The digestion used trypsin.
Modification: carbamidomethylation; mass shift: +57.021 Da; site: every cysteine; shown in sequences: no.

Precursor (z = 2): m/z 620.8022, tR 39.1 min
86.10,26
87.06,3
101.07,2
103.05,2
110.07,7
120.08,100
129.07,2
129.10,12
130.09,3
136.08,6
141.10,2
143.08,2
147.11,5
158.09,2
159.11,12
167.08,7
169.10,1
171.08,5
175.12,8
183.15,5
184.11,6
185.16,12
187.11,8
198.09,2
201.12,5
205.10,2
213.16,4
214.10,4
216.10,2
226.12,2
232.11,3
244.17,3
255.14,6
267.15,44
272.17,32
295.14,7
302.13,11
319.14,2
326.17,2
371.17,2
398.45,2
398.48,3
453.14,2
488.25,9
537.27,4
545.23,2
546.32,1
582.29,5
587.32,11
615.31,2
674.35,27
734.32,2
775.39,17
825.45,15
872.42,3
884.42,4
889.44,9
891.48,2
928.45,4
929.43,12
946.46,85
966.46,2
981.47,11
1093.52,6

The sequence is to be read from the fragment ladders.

Given a precursor m/z of 620.8022 and a charge of 2+, the neutral mass equals 1239.590 Da.

y ladder, read from the C-terminal end, beginning with water plus a proton (19.018):
y1 175.12: +156.10 = R
y2 272.17: +97.05 = P
y4 488.25: +216.08 = a mass that would fit D + T, or E + S
y5 587.32: +99.07 = V
y6 674.35: +87.03 = S
y7 775.39: +101.04 = T
y8 889.44: +114.05 = N
y9 946.46: +57.02 = G
y10 1093.52: +147.06 = F
Remainder from the last y ion to MH+: 147.08 = F

Reading, N- to C-terminus: FFGNTSV<gap 216.08>PR (unresolved stretches are given as masses).

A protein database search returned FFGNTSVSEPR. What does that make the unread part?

216.08 = SE (calculated 216.075)
Whole peptide: calculated 1239.588 Da, measured 1239.590.

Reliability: near certain
Assigned peaks: 175.12 -> y(1), 272.17 -> y(2), 488.25 -> y(4), 587.32 -> y(5), 674.35 -> y(6), 775.39 -> y(7), 889.44 -> y(8), 946.46 -> y(9), 1093.52 -> y(10), 295.14 -> b(2), 158.09 -> y(1)-NH3, 255.14 -> y(2)-NH3, 928.45 -> y(9)-H2O, 929.43 -> y(9)-NH3, 267.15 -> a(2), 159.11 -> internal SV-CO, 169.10 -> internal SV-H2O, 187.11 -> internal SV, 198.09 -> internal NT-H2O, 205.10 -> internal FG, 216.10 -> internal NT, 319.14 -> internal FGN, 87.06 -> imm N, 120.08 -> imm F